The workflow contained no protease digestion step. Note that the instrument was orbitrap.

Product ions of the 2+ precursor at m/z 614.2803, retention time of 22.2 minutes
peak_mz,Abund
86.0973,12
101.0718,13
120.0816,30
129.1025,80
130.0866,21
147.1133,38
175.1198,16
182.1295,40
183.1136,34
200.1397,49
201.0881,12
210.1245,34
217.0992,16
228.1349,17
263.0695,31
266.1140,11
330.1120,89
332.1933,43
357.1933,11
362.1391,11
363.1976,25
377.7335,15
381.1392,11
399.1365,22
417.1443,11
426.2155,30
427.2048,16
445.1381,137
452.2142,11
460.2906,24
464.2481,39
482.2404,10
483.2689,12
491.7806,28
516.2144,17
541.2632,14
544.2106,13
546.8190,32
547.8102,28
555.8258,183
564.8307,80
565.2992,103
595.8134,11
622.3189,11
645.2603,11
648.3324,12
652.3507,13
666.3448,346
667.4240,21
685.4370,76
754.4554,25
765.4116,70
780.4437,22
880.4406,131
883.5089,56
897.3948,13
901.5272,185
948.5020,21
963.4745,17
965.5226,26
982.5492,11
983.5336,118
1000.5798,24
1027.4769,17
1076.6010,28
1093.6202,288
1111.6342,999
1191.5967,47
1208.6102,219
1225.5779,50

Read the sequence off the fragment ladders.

Neutral precursor mass: 1226.546 Da, from m/z 614.2803 at charge 2+.

y series, reading in from the C-terminus, initial value water plus a proton (19.018):
y1 175.1198: +156.1020 = R
y3 363.1976: +188.0778 = a mass that would fit G + M, or S + T
y4 464.2481: +101.0505 = T
y5 565.2992: +101.0511 = T
y6 666.3448: +101.0456 = T
y7 765.4116: +99.0668 = V
y8 880.4406: +115.0290 = D
y9 1027.4769: +147.0363 = M(+15.99)
MH+ - last y ion: 200.08 = a mass that would fit A + E, or C + P

That gives [200.08 Da]M(ox)DVTTT[188.0778 Da]R; these steps do not settle the rest.

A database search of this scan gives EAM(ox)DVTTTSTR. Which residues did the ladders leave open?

EA weighs 200.080, for the gap of 200.08.
ST weighs 188.080, for the gap of 188.0778.
Its calculated mass is 1226.545 Da, and the precursor gives 1226.546.

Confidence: 99%
Annotation: y6 (666.34) | b4-H2O (445.14) | y8 (880.44) | y5 (565.30) | b3-H2O (330.11) | y7 (765.41) | y4 (464.25) | y3 (363.20) | y9-CH4SO (963.47) | y9 (1027.48) | y1 (175.12) | b5-H2O (544.21) | y6-H2O (648.33) | b2 (201.09) | M(ox)DV internal (362.14) | b6-H2O (645.26)